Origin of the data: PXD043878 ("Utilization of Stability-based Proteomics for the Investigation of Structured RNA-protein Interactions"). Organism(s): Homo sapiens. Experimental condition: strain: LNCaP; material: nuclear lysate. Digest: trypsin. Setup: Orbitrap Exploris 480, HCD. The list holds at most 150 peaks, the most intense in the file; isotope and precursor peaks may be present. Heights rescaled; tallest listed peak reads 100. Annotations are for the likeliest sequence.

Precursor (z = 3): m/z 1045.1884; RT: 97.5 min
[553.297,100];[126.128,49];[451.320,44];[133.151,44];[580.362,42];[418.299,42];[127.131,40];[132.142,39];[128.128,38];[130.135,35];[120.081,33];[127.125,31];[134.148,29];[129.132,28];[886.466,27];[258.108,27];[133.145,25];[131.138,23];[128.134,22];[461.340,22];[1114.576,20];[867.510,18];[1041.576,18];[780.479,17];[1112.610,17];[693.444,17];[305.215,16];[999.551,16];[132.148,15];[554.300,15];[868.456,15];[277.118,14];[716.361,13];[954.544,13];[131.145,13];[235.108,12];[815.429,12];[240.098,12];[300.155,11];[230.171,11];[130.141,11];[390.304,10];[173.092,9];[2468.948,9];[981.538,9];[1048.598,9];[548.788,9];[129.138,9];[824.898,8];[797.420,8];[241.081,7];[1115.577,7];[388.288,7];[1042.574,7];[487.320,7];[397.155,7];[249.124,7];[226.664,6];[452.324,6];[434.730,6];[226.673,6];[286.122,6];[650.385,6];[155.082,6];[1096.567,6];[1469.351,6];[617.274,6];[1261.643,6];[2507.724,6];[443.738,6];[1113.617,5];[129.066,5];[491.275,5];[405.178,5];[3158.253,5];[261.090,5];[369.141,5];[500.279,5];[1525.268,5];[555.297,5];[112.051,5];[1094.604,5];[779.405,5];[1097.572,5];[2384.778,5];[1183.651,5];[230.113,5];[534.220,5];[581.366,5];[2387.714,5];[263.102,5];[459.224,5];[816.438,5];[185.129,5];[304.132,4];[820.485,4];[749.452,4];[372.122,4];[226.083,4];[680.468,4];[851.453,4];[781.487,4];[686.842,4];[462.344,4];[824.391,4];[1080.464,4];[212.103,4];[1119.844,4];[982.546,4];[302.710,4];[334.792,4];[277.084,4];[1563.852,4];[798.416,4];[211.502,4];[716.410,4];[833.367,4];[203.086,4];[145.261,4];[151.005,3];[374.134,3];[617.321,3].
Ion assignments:
* 451.320 = y1
* 580.362 = y2
* 693.444 = y3
* 780.479 = y4
* 867.510 = y5
* 954.544 = y6
* 1041.576 = y7
* 1112.610 = y8
* 1183.651 = y9
* 418.299 = b1
* 553.297 = b2
* 716.361 = b3
* 815.429 = b4
* 886.466 = b5
* 999.551 = b6
* 1114.576 = b7
* 1261.643 = b8
* 1094.604 = y8-H2O
* 797.420 = b4-H2O
* 868.456 = b5-H2O
* 981.538 = b6-H2O
* 1096.567 = b7-H2O
* 390.304 = a1
* 155.082 = internal AT-H2O
* 173.092 = internal AT
* 185.129 = internal AL
* 203.086 = internal MA
* 212.103 = internal AAS-H2O
* 230.113 = internal AAS
* 235.108 = internal DF-CO
* 240.098 = internal EQ-H2O
* 249.124 = internal FE-CO
* 258.108 = internal EQ
* 261.090 = internal EM
* 263.102 = internal DF
* 277.118 = internal FE
* 286.122 = internal MAT-H2O
* 300.155 = internal ALD
* 304.132 = internal MAT
* 405.178 = internal FEQ
* 534.220 = internal FEQE
* 120.081 = immonium F
* 305.215 = cleaved tag
* 126.128 = reporter ion
* 127.125 = reporter ion
* 127.131 = reporter ion
* 128.128 = reporter ion
* 128.134 = reporter ion
* 129.132 = reporter ion
* 129.138 = reporter ion
* 130.135 = reporter ion
* 130.141 = reporter ion
* 131.138 = reporter ion
* 131.145 = reporter ion
* 132.142 = reporter ion
* 132.148 = reporter ion
* 133.145 = reporter ion
* 133.151 = reporter ion
* 134.148 = reporter ion
* 452.324 = y1 M+1
* 554.300 = b2 M+1
* 581.366 = y2 M+1
* 781.487 = y4 M+1
* 798.416 = b4-H2O M+1
* 816.438 = b4 M+1
* 982.546 = b6-H2O M+1
* 1042.574 = y7 M+1
* 1097.572 = b7-H2O M+1
* 1113.617 = y8 M+1
* 1115.577 = b7 M+1
Call: [TMTpro]-LC[Dioxidation]YVALDFEQEMATAASSSSLEK[TMTpro]
Reliability: fairly confident
Theoretical neutral mass: 3132.5492 Da | Mass error: -1.9 ppm | Bond coverage: 17 of 22 | Residues the ladder does not order: E9-T14